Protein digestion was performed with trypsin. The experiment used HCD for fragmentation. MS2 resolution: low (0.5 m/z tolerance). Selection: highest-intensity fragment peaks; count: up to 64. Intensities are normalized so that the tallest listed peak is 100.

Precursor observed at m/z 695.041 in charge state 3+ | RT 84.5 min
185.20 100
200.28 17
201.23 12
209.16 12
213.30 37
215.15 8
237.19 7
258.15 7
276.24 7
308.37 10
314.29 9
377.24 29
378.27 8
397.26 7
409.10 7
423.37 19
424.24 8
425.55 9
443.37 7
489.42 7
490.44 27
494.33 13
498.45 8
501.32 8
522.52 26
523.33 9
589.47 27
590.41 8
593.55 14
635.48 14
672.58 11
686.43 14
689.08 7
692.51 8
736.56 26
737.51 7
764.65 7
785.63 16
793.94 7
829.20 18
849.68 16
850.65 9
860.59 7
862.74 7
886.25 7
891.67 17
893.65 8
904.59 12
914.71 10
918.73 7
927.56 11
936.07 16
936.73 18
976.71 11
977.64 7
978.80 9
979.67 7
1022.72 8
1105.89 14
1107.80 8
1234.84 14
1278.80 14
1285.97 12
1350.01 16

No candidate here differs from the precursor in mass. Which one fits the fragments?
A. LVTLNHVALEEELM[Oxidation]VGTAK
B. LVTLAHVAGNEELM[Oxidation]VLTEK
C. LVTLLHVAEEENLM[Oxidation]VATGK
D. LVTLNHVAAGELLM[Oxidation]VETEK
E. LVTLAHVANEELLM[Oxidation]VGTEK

B

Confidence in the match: very strong, 99%
Assigned peaks: 185.20 is a2, 213.30 is b2, 276.24 is y2, 314.29 is b3, 377.24 is y3, 378.27 is y3 13C, 425.55 is y7 2+, 490.44 is y4, 498.45 is b5, 589.47 is y5, 590.41 is y5 13C, 635.48 is b6, 736.56 is y6, 737.51 is y6 13C, 829.20 is y15 2+, 849.68 is y7, 850.65 is y7 13C, 862.74 is b9, 904.59 is b17 2+, 936.07 is y17 2+, 976.71 is b10, 977.64 is b10 13C, 978.80 is y8, 979.67 is y8 13C, 1105.89 is b11, 1107.80 is y9, 1234.84 is b12, 1278.80 is y11